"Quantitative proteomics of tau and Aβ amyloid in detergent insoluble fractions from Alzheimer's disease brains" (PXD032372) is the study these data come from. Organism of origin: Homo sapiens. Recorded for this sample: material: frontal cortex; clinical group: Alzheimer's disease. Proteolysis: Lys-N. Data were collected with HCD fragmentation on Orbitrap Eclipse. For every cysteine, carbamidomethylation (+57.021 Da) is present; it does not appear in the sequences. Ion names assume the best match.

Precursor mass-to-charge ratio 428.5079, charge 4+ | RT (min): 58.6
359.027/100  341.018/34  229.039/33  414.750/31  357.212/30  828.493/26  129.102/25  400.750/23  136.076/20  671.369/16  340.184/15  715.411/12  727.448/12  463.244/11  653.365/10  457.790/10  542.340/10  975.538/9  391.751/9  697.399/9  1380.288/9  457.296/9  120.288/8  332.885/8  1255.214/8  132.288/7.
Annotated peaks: y(3) (357.21), y(6) (671.37), b(6) (715.41), b(7) (828.49), b(7)++ (414.75), y(3)-NH3 (340.18), y(6)-H2O (653.37), b(6)-H2O (697.40)
Candidate: KRESLTLIVEGKPQI (fairly high)
Modifications: none | Precursor error: -0.9 ppm | Matched intensity: 30% | Bonds covered: 4 of 14 | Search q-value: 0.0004 | Source protein: CD166 antigen (ALCAM, Q13740) | Residues: 404-418 | Protein's organism: Homo sapiens | Precursor neutral mass: 1710.002 Da | Stretches of unproven order: K1-T6, I8-V9, E10-K12, P13-I15